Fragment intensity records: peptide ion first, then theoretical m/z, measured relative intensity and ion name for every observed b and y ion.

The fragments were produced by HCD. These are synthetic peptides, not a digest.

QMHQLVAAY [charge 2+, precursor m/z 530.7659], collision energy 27
182.081 | 100 [y1]
253.118 | 55 [y2]
260.106 | 1 [b2]
263.116 | 1 [b4++]
319.658 | 6 [b5++]
324.155 | 8 [y3]
369.192 | 14 [b6++]
397.165 | 6 [b3]
404.710 | 17 [b7++]
423.224 | 2 [y4]
440.229 | 4 [b8++]
525.224 | 10 [b4]
638.308 | 24 [b5]
737.376 | 33 [b6]
801.425 | 1 [y7]
808.413 | 48 [b7]
879.451 | 30 [b8]

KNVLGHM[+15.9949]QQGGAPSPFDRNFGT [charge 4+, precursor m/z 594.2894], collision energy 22
120.066 | 13 [y1]
177.087 | 4 [y2]
445.559 | 2 [b13+++]
474.570 | 6 [b14+++]
477.227 | 70 [y8++]
526.769 | 2 [b9++]
569.270 | 11 [y10++]
583.790 | 7 [b11++]
594.299 | 100 [y5]
619.309 | 75 [b12++]
684.334 | 7 [b19+++]
709.326 | 16 [y6]
711.337 | 74 [y20+++]
711.351 | 74 [b14++]
733.357 | 18 [b20+++]
752.364 | 24 [b21+++]
856.395 | 12 [y7]
953.448 | 16 [y8]
1040.480 | 3 [y9]

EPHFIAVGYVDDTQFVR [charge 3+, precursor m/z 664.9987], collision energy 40
175.119 | 54 [y1]
227.103 | 1 [b2]
274.187 | 14 [y2]
325.685 | 2 [y5++]
348.179 | 3 [b6++]
364.162 | 18 [b3]
421.256 | 28 [y3]
426.224 | 4 [b8++]
511.230 | 20 [b4]
549.314 | 20 [y4]
624.314 | 16 [b5]
650.362 | 71 [y5]
695.351 | 18 [b6]
765.389 | 42 [y6]
794.420 | 8 [b7]
851.441 | 22 [b8]
880.416 | 100 [y7]
979.484 | 26 [y8]
1014.504 | 6 [b9]
1142.548 | 4 [y9]
1199.569 | 6 [y10]

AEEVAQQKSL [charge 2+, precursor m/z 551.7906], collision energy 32
132.102 | 8 [y1]
201.087 | 100 [b2]
219.134 | 15 [y2]
302.177 | 1 [y5++]
330.130 | 64 [b3]
337.695 | 2 [y6++]
347.229 | 27 [y3]
387.229 | 1 [y7++]
429.198 | 12 [b4]
442.727 | 1 [b8++]
451.751 | 1 [y8++]
475.287 | 18 [y4]
486.243 | 1 [b9++]
500.235 | 6 [b5]
516.272 | 1 [y9++]
603.346 | 12 [y5]
628.294 | 3 [b6]
674.383 | 54 [y6]
756.352 | 2 [b7]
773.452 | 23 [y7]
902.494 | 24 [y8]
971.479 | 3 [b9]
1031.537 | 1 [y9]

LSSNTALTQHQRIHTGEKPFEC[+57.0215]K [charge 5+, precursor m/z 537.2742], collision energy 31
147.113 | 38 [y1]
201.123 | 52 [b2]
270.139 | 11 [y6+++]
307.143 | 41 [y2]
340.657 | 29 [y5++]
436.186 | 8 [y3]
503.246 | 7 [b5]
543.944 | 6 [y13+++]
548.261 | 14 [y9++]
574.283 | 8 [b6]
583.254 | 6 [y4]
589.630 | 26 [y14+++]
591.299 | 17 [b11++]
632.316 | 24 [y15+++]
665.999 | 63 [y16+++]
673.332 | 10 [y11++]
680.307 | 53 [y5]
703.693 | 87 [y17+++]
727.372 | 100 [y18+++]
751.383 | 17 [y12++]
761.055 | 69 [y19+++]
799.069 | 32 [y20+++]
808.402 | 8 [y6]
815.412 | 19 [y13++]
883.941 | 19 [y14++]
937.977 | 7 [b17++]
1055.036 | 8 [y17++]
1095.514 | 7 [y9]